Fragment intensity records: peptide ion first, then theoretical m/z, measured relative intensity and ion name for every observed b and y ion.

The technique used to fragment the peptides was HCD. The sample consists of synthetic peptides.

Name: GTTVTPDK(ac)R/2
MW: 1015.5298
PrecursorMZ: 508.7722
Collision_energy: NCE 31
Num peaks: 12
159.076 4 b2
175.119 5 y1
260.124 6 b3
279.156 10 y4 2+
329.680 9 y5 2+
345.224 22 y2
359.193 3 b4
460.240 9 b5
557.293 100 b6
658.352 90 y5
757.420 21 y6
858.468 9 y7

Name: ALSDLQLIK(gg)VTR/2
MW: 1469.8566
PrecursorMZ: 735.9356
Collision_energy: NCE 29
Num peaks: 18
175.119 17 y1
185.128 38 b2
272.160 9 b3
276.167 31 y2
375.235 33 y3
387.187 45 b4
500.271 22 b5
542.846 8 y8 2+
617.373 75 y4
628.330 21 b6
643.875 13 y10 2+
730.457 80 y5
741.414 28 b7
843.541 100 y6
971.600 100 y7
1084.684 29 y8
1199.711 21 y9
1286.743 41 y10

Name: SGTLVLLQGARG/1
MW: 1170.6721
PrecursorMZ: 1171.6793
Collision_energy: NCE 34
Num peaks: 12
232.140 13 y2
246.108 39 b3
359.193 75 b4
360.199 32 y4
458.261 100 b5
488.258 14 y5
571.345 69 b6
601.342 24 y6
684.429 29 b7
714.426 16 y7
869.509 11 b9
1096.647 20 b11

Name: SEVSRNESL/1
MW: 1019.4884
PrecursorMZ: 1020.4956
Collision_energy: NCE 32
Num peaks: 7
217.082 46 b2
316.150 30 b3
559.283 57 b5
673.326 26 b6
802.369 100 b7
804.421 94 y7
889.401 39 b8

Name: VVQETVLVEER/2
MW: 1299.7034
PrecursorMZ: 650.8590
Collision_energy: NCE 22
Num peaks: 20
175.119 4 y1
199.144 36 b2
304.162 11 y2
327.203 31 b3
433.204 38 y3
456.245 16 b4
532.273 37 y4
551.791 100 y9 2+
557.293 14 b5
601.325 12 y10 2+
645.357 62 y5
656.361 14 b6
744.425 30 y6
769.445 12 b7
845.473 39 y7
868.514 8 b8
974.515 48 y8
997.556 2 b9
1102.574 46 y9
1201.642 2 y10

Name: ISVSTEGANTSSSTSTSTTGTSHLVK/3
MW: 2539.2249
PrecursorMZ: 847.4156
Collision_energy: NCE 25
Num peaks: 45
147.113 6 y1
201.123 27 b2
246.181 3 y2
300.192 8 b3
359.265 3 y3
387.224 11 b4
421.740 2 y8 2+
472.264 2 y9 2+
488.271 3 b5
496.324 3 y4
515.780 3 y10 2+
566.304 4 y11 2+
583.356 5 y5
609.820 3 y12 2+
617.314 7 b6
660.344 2 y13 2+
674.336 2 b7
684.404 3 y6
703.860 3 y14 2+
741.425 14 y7
745.373 2 b8
747.376 6 y15 2+
790.892 11 y16 2+
841.416 27 y17 2+
842.473 10 y8
859.416 2 b9
898.437 30 y18 2+
933.956 18 y19 2+
943.521 12 y9
960.463 2 b10
962.466 100 y20 2+
1026.988 54 y21 2+
1030.553 14 y10
1077.511 49 y22 2+
1121.027 91 y23 2+
1131.600 8 y11
1134.527 1 b12
1170.562 21 y24 2+
1197.567 1 b25 2+
1214.078 17 y25 2+
1218.632 9 y12
1319.680 4 y13
1406.712 3 y14
1493.744 3 y15
1580.776 3 y16

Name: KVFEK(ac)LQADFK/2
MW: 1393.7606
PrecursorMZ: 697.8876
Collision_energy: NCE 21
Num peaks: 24
147.113 13 y1
228.171 16 b2
294.181 100 y2
375.239 6 b3
409.208 8 y3
458.269 2 b7 2+
480.245 11 y4
504.282 16 b4
551.301 5 b9 2+
584.306 12 y9 2+
608.304 11 y5
624.835 3 b10 2+
633.840 12 y10 2+
674.387 9 b5
721.388 13 y6
787.471 11 b6
891.493 15 y7
915.530 10 b7
986.567 8 b8
1020.536 10 y8
1101.594 80 b9
1167.604 47 y9
1248.662 13 b10
1266.673 25 y10

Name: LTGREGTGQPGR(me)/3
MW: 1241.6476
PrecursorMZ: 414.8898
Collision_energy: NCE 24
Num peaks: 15
172.108 10 y3 2+
189.135 2 y1
215.139 7 b2
246.156 2 y2
343.209 43 y3
386.701 1 b8 2+
450.730 4 b9 2+
471.267 2 y4
514.765 71 y10 2+
528.289 4 y5
565.289 100 y11 2+
614.326 2 b6
715.373 2 b7
772.395 5 b8
900.453 3 b9

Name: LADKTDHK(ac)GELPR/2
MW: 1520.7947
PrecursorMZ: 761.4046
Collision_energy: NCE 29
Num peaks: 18
175.119 15 y1
272.172 51 y2
300.155 14 b3
385.256 49 y3
529.298 16 b5
547.783 17 y9 2+
571.320 57 y5
611.831 92 y10 2+
644.325 44 b6
669.344 79 y11 2+
704.863 24 y12 2+
741.425 14 y6
878.484 97 y7
951.489 17 b8
993.511 65 y8
1094.559 100 y9
1137.553 22 b10
1250.638 25 b11

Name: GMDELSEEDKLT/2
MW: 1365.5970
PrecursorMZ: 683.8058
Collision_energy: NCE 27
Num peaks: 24
120.066 31 y1
189.069 22 b2
233.150 15 y2
304.096 37 b3
361.245 12 y3
433.139 34 b4
467.740 1 y8 2+
476.271 13 y4
546.223 27 b5
567.735 4 b10 2+
605.314 16 y5
624.277 5 b11 2+
633.255 8 b6
655.295 1 y11 2+
734.357 22 y6
762.297 8 b7
821.389 100 y7
891.340 8 b8
934.473 40 y8
1006.367 16 b9
1063.515 14 y9
1134.462 33 b10
1178.542 34 y10
1247.546 28 b11

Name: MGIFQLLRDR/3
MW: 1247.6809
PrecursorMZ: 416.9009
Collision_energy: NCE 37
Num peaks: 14
175.119 84 y1
189.069 17 b2
280.169 4 y4 2+
290.146 15 y2
302.153 3 b3
336.711 10 y5 2+
400.741 14 y6 2+
446.247 5 y3
474.275 74 y7 2+
530.817 17 y8 2+
559.331 100 y4
672.415 7 y5
800.474 4 y6
947.542 3 y7

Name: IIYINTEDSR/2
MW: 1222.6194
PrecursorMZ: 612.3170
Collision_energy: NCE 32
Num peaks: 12
175.119 3 y1
227.175 54 b2
262.151 37 y2
377.178 5 y3
390.239 18 b3
499.233 1 y8 2+
506.221 5 y4
607.268 13 y5
721.311 57 y6
834.395 37 y7
997.458 100 y8
1110.543 7 y9